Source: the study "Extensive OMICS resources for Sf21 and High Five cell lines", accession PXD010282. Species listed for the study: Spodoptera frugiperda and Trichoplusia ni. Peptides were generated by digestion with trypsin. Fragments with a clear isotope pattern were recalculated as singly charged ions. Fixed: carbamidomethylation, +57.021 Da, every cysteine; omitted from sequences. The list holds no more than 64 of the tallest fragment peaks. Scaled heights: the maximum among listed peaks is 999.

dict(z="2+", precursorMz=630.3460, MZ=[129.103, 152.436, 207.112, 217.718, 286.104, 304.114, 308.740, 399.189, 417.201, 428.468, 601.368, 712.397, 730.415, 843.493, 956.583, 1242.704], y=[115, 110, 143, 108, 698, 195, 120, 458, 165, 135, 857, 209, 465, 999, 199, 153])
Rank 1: DSTLLEPSAAKK
How sure: 0.90
Molecular formula: C54H94N14O20
Explained intensity: 85%
Bond coverage: 4 of 11
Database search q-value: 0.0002
Neutral mass: 1258.677 Da
Interpreted peaks: 129.103 (y1-18), 286.104 (b3-18), 304.114 (b3), 399.189 (b4-18), 417.201 (b4), 601.368 (y6), 712.397 (y7-18), 730.415 (y7), 843.493 (y8), 956.583 (y9)